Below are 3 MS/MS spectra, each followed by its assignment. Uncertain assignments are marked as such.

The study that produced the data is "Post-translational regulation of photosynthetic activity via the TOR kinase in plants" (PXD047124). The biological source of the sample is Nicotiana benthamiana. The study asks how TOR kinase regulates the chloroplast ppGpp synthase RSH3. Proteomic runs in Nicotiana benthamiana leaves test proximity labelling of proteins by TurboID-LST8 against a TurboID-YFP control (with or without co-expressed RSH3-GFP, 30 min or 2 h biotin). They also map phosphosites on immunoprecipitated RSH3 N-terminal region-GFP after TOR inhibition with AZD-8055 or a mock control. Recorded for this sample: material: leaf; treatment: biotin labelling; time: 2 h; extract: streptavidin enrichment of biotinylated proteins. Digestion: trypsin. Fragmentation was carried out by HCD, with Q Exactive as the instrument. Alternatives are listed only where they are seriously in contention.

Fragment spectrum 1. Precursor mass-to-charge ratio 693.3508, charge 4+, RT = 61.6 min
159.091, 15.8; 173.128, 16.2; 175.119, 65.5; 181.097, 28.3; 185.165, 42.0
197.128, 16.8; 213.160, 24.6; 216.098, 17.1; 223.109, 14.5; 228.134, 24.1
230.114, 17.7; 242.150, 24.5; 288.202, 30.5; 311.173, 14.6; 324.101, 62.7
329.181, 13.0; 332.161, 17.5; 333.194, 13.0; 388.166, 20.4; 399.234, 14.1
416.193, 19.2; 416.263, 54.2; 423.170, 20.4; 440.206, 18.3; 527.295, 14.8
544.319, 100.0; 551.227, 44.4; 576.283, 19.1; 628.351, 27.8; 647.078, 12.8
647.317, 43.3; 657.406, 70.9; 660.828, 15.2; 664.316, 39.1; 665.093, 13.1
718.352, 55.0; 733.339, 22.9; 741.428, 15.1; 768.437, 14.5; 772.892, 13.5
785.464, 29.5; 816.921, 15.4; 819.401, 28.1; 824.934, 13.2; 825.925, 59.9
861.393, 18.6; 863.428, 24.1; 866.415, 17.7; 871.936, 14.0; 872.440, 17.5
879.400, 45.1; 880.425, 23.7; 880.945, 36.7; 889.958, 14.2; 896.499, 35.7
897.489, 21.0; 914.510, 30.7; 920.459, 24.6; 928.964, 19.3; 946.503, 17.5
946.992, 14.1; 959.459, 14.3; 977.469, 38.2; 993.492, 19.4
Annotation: 175.12 -> y1 +R, 288.20 -> y2 +I, 416.26 -> y3 +Q, 544.32 -> y4 +Q, 657.41 -> y5 +L, 785.46 -> y6 +Q, 914.51 -> y7 +E, 825.93 -> y14^2+, 889.96 -> y15^2+ +Q, 946.50 -> y16^2+ +I, 324.10 -> b2 +YC(+57.02), 423.17 -> b3 +V, 551.23 -> b4 +Q, 664.32 -> b5 +L, 879.40 -> b7 +SQ, 399.23 -> y3-NH3, 527.30 -> y4-NH3, 768.44 -> y6-NH3, 896.50 -> y7-H2O, 897.49 -> y7-NH3, 660.83 -> y11-H2O^2+, 816.92 -> y14-H2O^2+, 880.95 -> y15-H2O^2+, 733.34 -> b6-H2O, 861.39 -> b7-H2O, 216.10 -> int SQ, 228.13 -> int VQ, 242.15 -> int QL, 311.17 -> int QLS-H2O, 329.18 -> int QLS, 388.17 -> int C(+57.02)VQ
Best candidate: YC(+57.02)VQLSQIQAQISALEEQLQQIR and an aluminium ion in place of three protons (+23.958 Da), position not fixed by the fragments
Confidence in the match: 0.90
Other contenders: nothing close
Protein: Keratin, type I cytoskeletal 10 (KRT10, P13645)

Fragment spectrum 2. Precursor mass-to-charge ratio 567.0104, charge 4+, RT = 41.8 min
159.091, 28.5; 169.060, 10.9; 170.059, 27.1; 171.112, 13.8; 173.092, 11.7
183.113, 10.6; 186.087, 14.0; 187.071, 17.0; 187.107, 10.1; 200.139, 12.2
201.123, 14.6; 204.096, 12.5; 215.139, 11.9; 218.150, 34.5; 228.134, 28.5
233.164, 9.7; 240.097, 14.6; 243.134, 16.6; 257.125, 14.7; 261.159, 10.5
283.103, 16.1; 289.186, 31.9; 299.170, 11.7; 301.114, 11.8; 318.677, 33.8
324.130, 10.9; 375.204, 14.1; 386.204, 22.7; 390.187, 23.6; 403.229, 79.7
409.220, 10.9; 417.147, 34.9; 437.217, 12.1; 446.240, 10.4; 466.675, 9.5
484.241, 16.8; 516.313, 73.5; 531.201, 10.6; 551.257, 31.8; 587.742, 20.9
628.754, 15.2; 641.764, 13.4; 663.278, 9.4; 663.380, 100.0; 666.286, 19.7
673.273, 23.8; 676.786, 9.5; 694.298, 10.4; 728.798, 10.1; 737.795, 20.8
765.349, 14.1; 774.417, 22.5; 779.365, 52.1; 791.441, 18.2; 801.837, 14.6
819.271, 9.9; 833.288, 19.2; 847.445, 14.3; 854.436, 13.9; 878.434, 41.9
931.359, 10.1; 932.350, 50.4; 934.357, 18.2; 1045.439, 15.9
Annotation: no assignments
Best candidate: no peptide assigned

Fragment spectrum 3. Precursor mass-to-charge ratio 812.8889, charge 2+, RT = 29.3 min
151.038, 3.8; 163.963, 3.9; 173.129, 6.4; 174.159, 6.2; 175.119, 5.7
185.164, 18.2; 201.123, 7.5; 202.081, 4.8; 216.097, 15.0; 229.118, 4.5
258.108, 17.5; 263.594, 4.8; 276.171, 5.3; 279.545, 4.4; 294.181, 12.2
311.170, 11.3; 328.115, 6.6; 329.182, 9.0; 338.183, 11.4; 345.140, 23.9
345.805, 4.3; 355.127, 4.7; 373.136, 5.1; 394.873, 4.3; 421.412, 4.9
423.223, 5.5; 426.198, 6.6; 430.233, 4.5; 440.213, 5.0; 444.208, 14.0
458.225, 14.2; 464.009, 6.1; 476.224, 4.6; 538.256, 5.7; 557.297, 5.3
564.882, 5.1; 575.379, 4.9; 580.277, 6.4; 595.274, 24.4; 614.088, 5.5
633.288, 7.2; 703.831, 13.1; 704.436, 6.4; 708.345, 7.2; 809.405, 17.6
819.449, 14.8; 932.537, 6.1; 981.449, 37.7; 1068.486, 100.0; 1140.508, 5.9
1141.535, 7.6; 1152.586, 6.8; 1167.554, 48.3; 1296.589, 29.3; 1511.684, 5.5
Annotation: 294.18 -> y2 +FK, 423.22 -> y3 +E, 538.26 -> y4 +D, 595.27 -> y5 +G, 809.41 -> y7 +TL, 981.45 -> y9 +GD, 1068.49 -> y10 +S, 1167.55 -> y11 +V, 1296.59 -> y12 +E, 1511.68 -> y14 +SQ, 201.12 -> b2 +IS, 329.18 -> b3 +Q, 458.23 -> b4 +E, 557.30 -> b5 +V, 276.17 -> y2-H2O, 703.83 -> y13-H2O^2+, 311.17 -> b3-H2O, 440.21 -> b4-H2O, 173.13 -> a2, 430.23 -> a4, 216.10 -> int SQ, 229.12 -> int EV, 258.11 -> int QE, 345.14 -> int SQE, 444.21 -> int SQEV
Best candidate: ISQEVSGDTLGDEFK
Confidence in the match: 0.75
Other contenders: nothing close